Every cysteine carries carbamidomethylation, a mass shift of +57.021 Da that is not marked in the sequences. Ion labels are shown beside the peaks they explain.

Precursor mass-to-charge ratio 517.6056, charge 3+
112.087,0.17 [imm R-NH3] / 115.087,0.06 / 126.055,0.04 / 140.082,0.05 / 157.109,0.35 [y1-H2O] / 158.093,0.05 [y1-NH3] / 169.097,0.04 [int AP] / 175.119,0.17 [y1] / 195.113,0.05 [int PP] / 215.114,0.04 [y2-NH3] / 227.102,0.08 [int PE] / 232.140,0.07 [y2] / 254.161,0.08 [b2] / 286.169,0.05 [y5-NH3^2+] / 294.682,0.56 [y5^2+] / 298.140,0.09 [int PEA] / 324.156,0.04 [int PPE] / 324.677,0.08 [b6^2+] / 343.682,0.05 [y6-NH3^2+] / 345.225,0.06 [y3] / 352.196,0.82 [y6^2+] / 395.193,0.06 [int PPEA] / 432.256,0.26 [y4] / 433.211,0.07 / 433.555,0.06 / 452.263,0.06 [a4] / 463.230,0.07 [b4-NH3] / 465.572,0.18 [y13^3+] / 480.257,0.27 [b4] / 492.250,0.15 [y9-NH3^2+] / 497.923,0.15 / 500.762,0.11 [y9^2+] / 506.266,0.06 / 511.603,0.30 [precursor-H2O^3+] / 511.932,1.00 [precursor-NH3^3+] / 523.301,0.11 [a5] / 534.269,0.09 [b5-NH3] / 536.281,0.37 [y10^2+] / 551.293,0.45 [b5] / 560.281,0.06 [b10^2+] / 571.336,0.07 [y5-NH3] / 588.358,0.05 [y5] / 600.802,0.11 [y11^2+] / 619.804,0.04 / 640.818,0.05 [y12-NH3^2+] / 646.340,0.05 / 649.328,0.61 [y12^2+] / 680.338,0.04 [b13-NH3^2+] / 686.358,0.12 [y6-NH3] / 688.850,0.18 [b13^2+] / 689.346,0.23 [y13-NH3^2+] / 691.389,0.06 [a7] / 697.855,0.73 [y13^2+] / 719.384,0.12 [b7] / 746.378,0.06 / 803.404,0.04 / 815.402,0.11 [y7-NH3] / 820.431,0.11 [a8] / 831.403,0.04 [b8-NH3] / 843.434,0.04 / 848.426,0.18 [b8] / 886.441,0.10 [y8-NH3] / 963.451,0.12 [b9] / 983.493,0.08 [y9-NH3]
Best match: RPPEAPAEDRSLGR (near certain)
PTMs: none | Elemental formula: C64H107N23O22 | Calculated monoisotopic mass: 1549.7961 Da | Error: -0.7 ppm | Matched intensity: 93%

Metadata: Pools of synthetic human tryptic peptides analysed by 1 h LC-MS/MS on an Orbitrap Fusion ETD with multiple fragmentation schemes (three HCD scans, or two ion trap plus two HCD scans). Conditions of this sample: run type: standard. Precursor fragmentation: HCD. The peptides are synthetic standards.